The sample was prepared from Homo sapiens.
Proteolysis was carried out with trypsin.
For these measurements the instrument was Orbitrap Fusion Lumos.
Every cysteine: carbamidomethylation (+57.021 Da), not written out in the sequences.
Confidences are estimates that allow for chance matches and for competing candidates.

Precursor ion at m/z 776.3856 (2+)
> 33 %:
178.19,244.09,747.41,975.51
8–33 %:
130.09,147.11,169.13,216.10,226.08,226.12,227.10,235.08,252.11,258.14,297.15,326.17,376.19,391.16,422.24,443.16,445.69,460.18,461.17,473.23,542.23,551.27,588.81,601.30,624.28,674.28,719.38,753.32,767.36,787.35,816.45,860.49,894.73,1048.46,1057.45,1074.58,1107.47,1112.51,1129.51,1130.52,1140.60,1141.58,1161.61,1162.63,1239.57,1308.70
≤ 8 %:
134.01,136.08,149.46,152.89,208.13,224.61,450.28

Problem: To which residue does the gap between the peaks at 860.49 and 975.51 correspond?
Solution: A difference of 115.02 is observed; it matches aspartate (D), residue mass 115.03.

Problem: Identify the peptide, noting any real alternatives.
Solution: QDFSVDIPVEFQK (near certain, 99%)

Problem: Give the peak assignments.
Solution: 130.09 y1-NH3, 147.11 y1, 216.10 a2, 226.08 b2-H2O, 244.09 b2, 258.14 y2-NH3, 326.17 DIP internal, 376.19 VEF internal, 391.16 b3, 422.24 y3, 460.18 b4-H2O, 461.17 b4-NH3, 551.27 y4, 601.30 PVEFQ internal, 674.28 b6-H2O, 747.41 y6, 787.35 b7-H2O, 860.49 y7, 975.51 y8, 1074.58 y9, 1112.51 b10-H2O, 1130.52 b10, 1161.61 y10, 1308.70 y11

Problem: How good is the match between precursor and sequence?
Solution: m/z calculated: 776.3881. Resulting error: -3.2 ppm.

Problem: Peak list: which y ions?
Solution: y1, y3, y4, y6, y7, y8, y9, y10 and y11.

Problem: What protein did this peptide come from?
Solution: Secretory carrier-associated membrane protein 1 (SCAMP1, O15126), residues 135 to 147.

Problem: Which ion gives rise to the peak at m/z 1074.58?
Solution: The m/z 1074.58 peak is y9, meaning the last 9 residues (VDIPVEFQK), charge 1+.